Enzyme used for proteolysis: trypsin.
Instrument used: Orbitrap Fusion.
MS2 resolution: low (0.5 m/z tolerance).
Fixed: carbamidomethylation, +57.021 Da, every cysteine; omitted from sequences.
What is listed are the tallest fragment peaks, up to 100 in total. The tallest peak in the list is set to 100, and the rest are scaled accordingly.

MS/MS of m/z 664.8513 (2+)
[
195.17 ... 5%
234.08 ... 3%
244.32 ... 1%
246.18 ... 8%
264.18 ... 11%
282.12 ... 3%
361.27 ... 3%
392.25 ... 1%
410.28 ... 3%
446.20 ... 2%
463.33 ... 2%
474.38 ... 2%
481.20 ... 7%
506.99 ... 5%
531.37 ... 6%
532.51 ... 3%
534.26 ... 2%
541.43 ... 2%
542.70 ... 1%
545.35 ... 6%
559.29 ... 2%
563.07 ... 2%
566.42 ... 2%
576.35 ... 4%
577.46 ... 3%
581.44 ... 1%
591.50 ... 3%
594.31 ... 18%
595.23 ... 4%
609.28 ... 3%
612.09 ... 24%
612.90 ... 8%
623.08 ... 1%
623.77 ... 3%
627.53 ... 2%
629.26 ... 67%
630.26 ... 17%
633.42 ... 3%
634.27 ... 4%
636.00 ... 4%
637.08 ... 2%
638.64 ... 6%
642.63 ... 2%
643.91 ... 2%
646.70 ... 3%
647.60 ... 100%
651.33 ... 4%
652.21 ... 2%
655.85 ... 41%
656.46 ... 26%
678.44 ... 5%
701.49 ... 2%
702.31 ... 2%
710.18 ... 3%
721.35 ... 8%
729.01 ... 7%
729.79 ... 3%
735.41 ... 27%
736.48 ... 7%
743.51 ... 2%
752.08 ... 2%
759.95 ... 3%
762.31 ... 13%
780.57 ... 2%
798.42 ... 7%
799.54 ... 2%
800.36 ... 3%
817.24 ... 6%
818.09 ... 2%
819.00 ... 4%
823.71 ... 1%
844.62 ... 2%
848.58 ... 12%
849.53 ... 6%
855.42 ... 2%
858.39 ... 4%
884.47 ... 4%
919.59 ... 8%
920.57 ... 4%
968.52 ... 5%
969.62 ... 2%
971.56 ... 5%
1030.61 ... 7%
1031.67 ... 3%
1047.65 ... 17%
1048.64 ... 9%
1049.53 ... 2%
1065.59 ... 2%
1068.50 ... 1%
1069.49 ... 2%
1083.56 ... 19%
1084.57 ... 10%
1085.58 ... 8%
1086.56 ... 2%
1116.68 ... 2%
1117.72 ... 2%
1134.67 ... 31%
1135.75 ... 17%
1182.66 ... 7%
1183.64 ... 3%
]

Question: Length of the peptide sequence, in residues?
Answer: Number of residues: 13.

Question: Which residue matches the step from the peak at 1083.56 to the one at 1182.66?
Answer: Gap: 99.10 | Match: valine (V) | Residue mass: 99.07

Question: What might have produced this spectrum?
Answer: GHSQAIGFGLDVK (very strong)

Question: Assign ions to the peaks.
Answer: b2 (195.17); y2 (246.18); b3-H2O (264.18); b3 (282.12); y3 (361.27); b4 (410.28); b5 (481.20); y5 (531.37); y5+i (532.51); b6-H2O (576.35); b6 (594.31); b6+i (595.23); b7-H2O (633.42); b7-NH3 (634.27); b7 (651.33); b7+i (652.21); precursor-H2O²⁺ (655.85); y6 (678.44); y7 (735.41); y7+i (736.48); b8 (798.42); b8+i (799.54); y8 (848.58); y8+i (849.53); b9 (855.42); y9 (919.59); y9+i (920.57); b10 (968.52); b10+i (969.62); y10-NH3 (1030.61); y10-NH3+i (1031.67); y10 (1047.65); y10+i (1048.64); b11-H2O (1065.59); b11 (1083.56); b11+i (1084.57); y11-H2O (1116.68); y11-H2O+i (1117.72); y11 (1134.67); y11+i (1135.75); b12 (1182.66); b12+i (1183.64)

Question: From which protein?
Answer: Acetoin:2,6-dichlorophenolindophenol oxidoreductase subunit alpha (acoA, A0A6N3CFB7), residues 68 to 80; number of other genes with the same peptide: 1.

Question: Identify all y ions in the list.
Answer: y2, y3, y5, y6, y7, y8, y9, y10 and y11.

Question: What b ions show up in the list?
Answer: b2, b3, b4, b5, b6, b7, b8, b9, b10, b11 and b12.